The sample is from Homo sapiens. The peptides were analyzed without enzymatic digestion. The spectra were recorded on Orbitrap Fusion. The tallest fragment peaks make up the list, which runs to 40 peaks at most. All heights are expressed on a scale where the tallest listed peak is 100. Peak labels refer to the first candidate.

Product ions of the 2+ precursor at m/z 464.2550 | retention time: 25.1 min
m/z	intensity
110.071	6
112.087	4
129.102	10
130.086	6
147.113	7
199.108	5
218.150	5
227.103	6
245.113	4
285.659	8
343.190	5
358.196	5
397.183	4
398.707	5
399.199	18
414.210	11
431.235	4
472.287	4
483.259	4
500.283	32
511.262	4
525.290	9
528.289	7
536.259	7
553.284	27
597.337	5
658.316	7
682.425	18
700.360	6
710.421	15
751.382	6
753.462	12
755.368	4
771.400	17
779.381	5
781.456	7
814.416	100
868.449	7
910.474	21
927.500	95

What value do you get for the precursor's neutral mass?
926.495 Da = 2 × (m/z − 1.00728).

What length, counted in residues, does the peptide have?
The peptide has 8 residues.

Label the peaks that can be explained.
358.196 = y3 +PEL | 700.360 = y6 +GER | 771.400 = y7 +A | 414.210 = b4 | 285.659 = b5++ +R | 398.707 = b7++ +PE | 397.183 = b4-NH3 | 553.284 = b5-NH3 | 779.381 = b7-NH3 | 927.500 = prec | 112.087 = imm R-NH3

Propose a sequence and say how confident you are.
RAGERPEL, very strong, 99%

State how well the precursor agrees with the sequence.
Calculated m/z: 464.2540; error: +2.2 ppm.

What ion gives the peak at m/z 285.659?
The peak at m/z 285.659 comes from b5++, that is, the first 5 residues (RAGER), charge 2+.

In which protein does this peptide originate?
1-phosphatidylinositol 4,5-bisphosphate phosphodiesterase gamma-1 (PLCG1, P19174), residues 239 to 246.